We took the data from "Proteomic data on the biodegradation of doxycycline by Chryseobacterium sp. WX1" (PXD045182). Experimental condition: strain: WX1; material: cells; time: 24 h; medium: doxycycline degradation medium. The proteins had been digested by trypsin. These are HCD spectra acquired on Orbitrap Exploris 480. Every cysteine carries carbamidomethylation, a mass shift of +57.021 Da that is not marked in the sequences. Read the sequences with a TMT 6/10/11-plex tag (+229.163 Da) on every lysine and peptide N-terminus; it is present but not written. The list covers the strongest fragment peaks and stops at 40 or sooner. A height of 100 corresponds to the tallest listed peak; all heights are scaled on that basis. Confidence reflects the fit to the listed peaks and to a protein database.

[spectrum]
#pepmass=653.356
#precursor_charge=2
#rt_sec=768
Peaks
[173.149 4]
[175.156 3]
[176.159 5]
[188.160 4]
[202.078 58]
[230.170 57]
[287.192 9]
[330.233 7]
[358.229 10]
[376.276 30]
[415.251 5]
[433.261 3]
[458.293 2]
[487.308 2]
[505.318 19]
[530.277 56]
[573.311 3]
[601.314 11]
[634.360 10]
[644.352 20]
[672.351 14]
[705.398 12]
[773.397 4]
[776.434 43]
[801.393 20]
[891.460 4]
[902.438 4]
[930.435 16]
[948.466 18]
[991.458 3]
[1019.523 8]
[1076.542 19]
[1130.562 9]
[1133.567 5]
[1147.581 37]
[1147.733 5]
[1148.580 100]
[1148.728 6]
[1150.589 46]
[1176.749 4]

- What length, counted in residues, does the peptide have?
  It contains 9 residues.

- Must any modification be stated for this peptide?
  No, none to report.

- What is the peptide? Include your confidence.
  GAGDAAEEK (firm, 99%)

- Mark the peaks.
  230.170 is intact tag; 530.277 is b4; 776.434 is y5; 376.276 is y1; 644.352 is precursor-H2O^2+; 801.393 is b7; 505.318 is y2; 930.435 is b8; 672.351 is b6; 705.398 is y4; 601.314 is b5; 634.360 is y3; 358.229 is b2; 287.192 is b1; 1019.523 is y8; 330.233 is a2; 415.251 is b3; 891.460 is y6; 902.438 is a8; 773.397 is a7; 487.308 is y2-H2O

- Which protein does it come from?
  Large ribosomal subunit protein bL12 (rplL, A0A411DIF4, Chryseobacterium indologenes), residues 45 to 53.